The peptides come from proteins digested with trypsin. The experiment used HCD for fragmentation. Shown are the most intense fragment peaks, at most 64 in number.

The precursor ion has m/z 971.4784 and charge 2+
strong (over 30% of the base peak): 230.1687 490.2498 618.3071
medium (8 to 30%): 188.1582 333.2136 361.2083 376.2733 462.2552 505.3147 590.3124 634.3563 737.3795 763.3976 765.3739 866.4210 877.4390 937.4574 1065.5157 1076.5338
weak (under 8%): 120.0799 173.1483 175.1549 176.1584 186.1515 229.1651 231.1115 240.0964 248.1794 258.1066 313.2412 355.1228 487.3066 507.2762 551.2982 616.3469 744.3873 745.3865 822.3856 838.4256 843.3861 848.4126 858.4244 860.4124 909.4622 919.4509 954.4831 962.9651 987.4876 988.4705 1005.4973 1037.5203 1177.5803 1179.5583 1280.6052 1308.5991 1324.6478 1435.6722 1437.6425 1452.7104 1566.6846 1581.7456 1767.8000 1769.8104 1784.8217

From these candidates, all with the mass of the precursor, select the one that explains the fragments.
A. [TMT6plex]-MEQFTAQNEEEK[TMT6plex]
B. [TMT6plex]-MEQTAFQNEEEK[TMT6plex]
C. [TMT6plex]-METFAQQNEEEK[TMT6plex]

A, that is, [TMT6plex]-MEQFTAQNEEEK[TMT6plex]. The counts of b and y ions that match are 22 for A, 18 for B and 16 for C.

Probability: 99%
Fragment matches: 230.1687 -> cleaved tag | 618.3071 -> b3 | 490.2498 -> b2 | 361.2083 -> b1 | 376.2733 -> y1 | 765.3739 -> b4 | 866.4210 -> b5 | 333.2136 -> a1 | 737.3795 -> a4 | 505.3147 -> y2 | 462.2552 -> a2 | 590.3124 -> a3 | 634.3563 -> y3 | 937.4574 -> b6 | 877.4390 -> y5 | 1065.5157 -> b7 | 1076.5338 -> y7 | 763.3976 -> y4 | 1177.5803 -> y8 | 848.4126 -> b5-H2O | 838.4256 -> a5 | 1005.4973 -> y6 | 1179.5583 -> b8 | 988.4705 -> y6-NH3 | 1324.6478 -> y9 | 909.4622 -> a6 | 1308.5991 -> b9 | 745.3865 -> y4-H2O | 919.4509 -> b6-H2O | 120.0799 -> immonium F | 860.4124 -> y5-NH3 | 258.1066 -> int(EQ) | 962.9651 -> p-NH3 2+ | 616.3469 -> y3-H2O | 1037.5203 -> a7 | 987.4876 -> y6-H2O | 1437.6425 -> b10 | 1566.6846 -> b11 | 1452.7104 -> y10 | 487.3066 -> y2-H2O | 240.0964 -> int(EQ-H2O) | 1581.7456 -> y11 | 1435.6722 -> y10-NH3 | 1280.6052 -> a9